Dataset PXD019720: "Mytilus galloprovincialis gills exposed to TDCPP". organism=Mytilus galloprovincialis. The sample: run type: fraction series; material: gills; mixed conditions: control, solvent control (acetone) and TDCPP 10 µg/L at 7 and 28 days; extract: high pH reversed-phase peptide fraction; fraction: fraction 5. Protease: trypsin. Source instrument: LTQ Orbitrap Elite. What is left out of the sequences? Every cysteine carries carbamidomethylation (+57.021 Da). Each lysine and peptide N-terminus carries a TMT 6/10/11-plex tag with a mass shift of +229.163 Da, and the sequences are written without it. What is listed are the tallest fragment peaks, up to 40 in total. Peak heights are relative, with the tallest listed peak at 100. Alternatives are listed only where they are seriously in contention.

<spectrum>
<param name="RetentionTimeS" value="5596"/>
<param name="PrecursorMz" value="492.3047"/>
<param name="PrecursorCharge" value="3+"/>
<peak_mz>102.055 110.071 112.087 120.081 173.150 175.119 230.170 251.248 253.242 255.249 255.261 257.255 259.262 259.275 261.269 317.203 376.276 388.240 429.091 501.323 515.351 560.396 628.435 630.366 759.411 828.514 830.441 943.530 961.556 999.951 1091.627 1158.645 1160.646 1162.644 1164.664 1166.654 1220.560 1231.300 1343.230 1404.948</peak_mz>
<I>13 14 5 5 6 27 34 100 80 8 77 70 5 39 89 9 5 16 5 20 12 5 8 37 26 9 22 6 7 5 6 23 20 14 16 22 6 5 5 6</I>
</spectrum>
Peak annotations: 175.119 = y1 | 317.203 = b1 | 388.240 = b2 | 501.323 = b3 | 630.366 = b4 | 759.411 = b5 | 830.441 = b6 | 943.530 = b7 | 515.351 = y2-NH3 | 628.435 = y3-NH3 | 828.514 = y5-NH3 | 102.055 = E immonium | 112.087 = R-NH3 immonium | 230.170 = whole tag
Best candidate: SALEEALKR [near certain]
Modifications: only the fixed ones
Monoisotopic mass: 1473.8921 Da
Precursor error: +0.1 ppm
Share of listed intensity explained: 28%
Bond coverage: 8 of 8
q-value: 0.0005
From protein: EF-hand domain-containing protein (MGAL_10B057750, A0A8B6FD99)
Organism: Mytilus galloprovincialis
Precursor neutral mass: 1473.892 Da
Residues whose order the peaks leave open: none